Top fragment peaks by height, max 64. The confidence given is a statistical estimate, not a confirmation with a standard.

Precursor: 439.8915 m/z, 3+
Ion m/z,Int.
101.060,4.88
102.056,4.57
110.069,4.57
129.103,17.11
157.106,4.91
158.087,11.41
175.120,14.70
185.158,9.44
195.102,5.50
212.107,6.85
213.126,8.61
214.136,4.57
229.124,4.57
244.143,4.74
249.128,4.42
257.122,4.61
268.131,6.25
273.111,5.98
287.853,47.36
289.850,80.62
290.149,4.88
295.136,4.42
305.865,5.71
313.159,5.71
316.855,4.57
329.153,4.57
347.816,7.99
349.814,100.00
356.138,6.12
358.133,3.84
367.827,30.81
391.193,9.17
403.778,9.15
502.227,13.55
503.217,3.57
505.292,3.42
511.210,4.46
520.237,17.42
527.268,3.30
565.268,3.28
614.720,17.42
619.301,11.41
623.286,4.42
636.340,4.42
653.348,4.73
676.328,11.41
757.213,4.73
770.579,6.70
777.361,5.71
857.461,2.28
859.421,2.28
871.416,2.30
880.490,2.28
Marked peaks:
y1 +R	175.12
y2 +D	290.15
y3 +T	391.19
y4 +E	520.24
y5 +V	619.30
y6 +G	676.33
y7 +T	777.36
y4-H2O	502.23
y4-NH3	503.22
E immonium	102.06
Call: LVAEQTGVETDR, near certain
Theoretical neutral mass: 1316.6572 Da
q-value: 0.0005
From protein: NADH:ubiquinone reductase (non-electrogenic) (Cgl1465, Q79VG1)
Protein's organism: Corynebacterium glutamicum

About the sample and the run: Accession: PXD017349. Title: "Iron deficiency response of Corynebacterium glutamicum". Sample from Corynebacterium glutamicum ATCC 13032. The sample: strain: ATCC 13032; genotype: wild type; material: cells; medium: glucose minimal medium; time: late exponential phase; treatment: regular iron; dose: 36 µM iron. Enzyme: trypsin. The peptides were measured on TripleTOF 6600.